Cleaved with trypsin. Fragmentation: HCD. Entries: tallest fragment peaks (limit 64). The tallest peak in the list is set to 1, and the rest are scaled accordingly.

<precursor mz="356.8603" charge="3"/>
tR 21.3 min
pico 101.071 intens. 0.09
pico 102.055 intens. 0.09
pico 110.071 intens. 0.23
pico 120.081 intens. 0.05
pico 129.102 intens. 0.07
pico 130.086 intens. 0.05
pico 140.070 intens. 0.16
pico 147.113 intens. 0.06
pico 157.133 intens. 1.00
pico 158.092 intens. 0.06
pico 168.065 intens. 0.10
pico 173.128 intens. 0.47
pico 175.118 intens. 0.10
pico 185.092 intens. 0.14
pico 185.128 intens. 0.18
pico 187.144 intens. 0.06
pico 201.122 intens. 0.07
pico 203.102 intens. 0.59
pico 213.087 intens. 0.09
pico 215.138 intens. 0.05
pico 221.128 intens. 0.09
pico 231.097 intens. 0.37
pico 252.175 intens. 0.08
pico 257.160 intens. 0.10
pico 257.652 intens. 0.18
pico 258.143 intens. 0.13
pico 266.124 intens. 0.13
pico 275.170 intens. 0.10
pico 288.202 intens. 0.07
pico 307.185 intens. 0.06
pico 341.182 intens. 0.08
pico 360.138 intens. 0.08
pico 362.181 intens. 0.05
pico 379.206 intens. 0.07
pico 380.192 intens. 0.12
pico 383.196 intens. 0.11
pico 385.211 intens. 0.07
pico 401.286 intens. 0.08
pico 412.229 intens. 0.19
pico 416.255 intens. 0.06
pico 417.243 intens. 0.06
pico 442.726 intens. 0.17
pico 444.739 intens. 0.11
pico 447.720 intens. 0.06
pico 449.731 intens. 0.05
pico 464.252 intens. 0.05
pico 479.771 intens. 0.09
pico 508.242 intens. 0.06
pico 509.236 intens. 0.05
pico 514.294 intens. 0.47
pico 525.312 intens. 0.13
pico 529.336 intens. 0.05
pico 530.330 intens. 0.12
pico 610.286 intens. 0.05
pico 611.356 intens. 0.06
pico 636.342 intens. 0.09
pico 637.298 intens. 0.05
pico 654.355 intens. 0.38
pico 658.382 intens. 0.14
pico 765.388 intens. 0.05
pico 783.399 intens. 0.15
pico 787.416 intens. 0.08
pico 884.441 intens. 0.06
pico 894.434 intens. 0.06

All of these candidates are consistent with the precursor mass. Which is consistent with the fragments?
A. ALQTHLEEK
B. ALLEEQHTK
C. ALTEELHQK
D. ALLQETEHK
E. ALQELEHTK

Option C. The matched b and y ions number 5 for A, 4 for B, 9 for C, 4 for D and 4 for E.

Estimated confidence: almost certain, 99%
Fragment ions:
imm Q	101.071
imm E	102.055
imm H	110.071
y1-H2O	129.102
y1-NH3	130.086
y1	147.113
a2	157.133
b2	185.128
y2-H2O	257.160
y2-NH3	258.143
y2	275.170
internal TEE	360.138
internal ELH-H2O	362.181
internal LHQ	379.206
internal ELH	380.192
y6-H2O(2+)	383.196
y3	412.229
y7(2+)	442.726
internal EELH	509.236
y4	525.312
y5-H2O	636.342
y5	654.355
y6-H2O	765.388
y6	783.399
y7	884.441